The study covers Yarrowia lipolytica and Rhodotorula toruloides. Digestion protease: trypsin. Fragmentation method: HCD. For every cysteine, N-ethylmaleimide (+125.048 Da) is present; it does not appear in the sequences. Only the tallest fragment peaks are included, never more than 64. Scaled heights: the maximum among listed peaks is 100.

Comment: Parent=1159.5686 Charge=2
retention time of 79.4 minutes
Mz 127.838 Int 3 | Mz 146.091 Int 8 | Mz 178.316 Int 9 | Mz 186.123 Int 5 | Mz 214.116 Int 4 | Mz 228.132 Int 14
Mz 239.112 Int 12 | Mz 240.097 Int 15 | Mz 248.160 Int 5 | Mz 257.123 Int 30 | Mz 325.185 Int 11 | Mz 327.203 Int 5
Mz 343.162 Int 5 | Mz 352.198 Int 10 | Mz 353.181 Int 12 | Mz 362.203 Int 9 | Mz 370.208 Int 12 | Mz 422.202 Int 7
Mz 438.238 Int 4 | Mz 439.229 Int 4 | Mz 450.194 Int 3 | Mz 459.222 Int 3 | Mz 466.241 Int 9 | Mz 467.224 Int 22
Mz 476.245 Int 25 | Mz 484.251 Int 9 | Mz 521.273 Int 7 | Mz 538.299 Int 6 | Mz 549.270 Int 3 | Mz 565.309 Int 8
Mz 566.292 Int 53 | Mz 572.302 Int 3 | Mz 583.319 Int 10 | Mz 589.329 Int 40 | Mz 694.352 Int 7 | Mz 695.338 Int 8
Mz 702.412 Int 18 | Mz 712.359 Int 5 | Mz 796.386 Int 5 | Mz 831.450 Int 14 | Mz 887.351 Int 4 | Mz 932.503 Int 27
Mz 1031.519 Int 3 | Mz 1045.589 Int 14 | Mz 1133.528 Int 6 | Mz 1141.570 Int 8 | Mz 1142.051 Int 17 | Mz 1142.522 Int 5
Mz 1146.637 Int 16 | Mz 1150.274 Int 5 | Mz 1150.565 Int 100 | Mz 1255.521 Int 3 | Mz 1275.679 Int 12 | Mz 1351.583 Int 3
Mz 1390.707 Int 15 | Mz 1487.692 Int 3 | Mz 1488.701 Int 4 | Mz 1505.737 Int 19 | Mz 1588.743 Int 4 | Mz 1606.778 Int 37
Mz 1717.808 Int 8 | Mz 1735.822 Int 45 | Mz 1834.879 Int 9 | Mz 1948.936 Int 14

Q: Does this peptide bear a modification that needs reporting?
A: The answer is no.

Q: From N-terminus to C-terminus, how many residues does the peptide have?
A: Residues: 20.

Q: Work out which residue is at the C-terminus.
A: Lysine (K)

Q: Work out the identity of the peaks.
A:
mz,ion
186.123,int NV-CO
214.116,int NV
228.132,int IN
239.112,b2-H2O
240.097,b2-NH3
248.160,y2
257.123,b2
327.203,int INV
343.162,int NVE
352.198,b3-H2O
353.181,b3-NH3
362.203,y3
370.208,b3
459.222,y4-NH3
466.241,b4-H2O
467.224,b4-NH3
476.245,y4
484.251,b4
565.309,b5-H2O
566.292,b5-NH3
572.302,y5-NH3
583.319,b5
589.329,y5
694.352,b6-H2O
695.338,b6-NH3
702.412,y6
712.359,b6
796.386,b7-NH3
831.450,y7
932.503,y8
1031.519,y18²⁺
1045.589,y9
1146.637,y10
1150.565,precursor-H2O²⁺
1275.679,y11
1390.707,y12
1487.692,b13
1488.701,y13-NH3
1505.737,y13
1606.778,y14
1717.808,y15-H2O
1735.822,y15
1834.879,y16
1948.936,y17

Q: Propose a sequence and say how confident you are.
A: QQINVETDDETLTEILNNTK, confident, 99%